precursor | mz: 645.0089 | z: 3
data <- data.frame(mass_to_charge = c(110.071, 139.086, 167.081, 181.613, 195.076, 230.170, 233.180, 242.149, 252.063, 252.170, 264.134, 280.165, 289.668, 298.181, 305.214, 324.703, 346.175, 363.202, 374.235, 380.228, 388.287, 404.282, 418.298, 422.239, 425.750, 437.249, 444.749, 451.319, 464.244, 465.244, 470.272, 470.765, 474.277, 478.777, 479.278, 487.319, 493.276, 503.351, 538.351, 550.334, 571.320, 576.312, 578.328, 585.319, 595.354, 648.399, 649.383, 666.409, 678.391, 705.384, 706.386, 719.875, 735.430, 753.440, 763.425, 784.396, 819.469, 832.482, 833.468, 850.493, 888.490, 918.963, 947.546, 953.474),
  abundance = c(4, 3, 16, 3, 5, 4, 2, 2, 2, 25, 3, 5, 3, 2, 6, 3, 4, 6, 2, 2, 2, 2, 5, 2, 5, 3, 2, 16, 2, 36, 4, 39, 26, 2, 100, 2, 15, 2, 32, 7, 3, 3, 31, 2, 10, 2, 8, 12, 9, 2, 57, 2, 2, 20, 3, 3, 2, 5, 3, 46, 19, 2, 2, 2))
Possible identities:
#1 (+304.21)-C(+57.02)LQLS(+79.97)PPSQSK(+304.21), almost certain, 99%
Mass error: +0.6 ppm
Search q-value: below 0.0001
Protein match: MAP kinase-interacting serine/threonine-protein kinase 2 (MKNK2, Q9HBH9)
Organism: Homo sapiens
Order not shown by the fragments: none
Fragment annotation: b(3) = 706.386 | y(5) = 850.493 | b(1) = 465.244 | y(2) = 538.351 | b(2) = 578.328 | y(6)²⁺ = 474.277 | y(4) = 753.440 | b(5)-H3PO4 = 888.490 | y(1) = 451.319 | y(3) = 666.409 | a(3) = 678.391 | y(3)-NH3 = 649.383 | a(2) = 550.334 | tag ion = 305.214 | y(5)²⁺ = 425.750 | y(5)-H2O = 832.482 | a(1) = 437.249 | y(5)-NH3 = 833.468 | y(3)-H2O²⁺ = 324.703 | b(4) = 819.469 | y(4)-H2O = 735.430 | LQ internal = 242.149 | y(6) = 947.546 | y(3)-H2O = 648.399

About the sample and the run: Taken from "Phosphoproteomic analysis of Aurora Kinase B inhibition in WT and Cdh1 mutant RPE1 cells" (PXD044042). Sample from Homo sapiens. Recorded for this sample: strain: RPE1; material: cells; tmt mix: wild type and Cdh1 mutant, barasertib and untreated. For digestion, trypsin was used. Which instrument and fragmentation? Orbitrap Eclipse and HCD.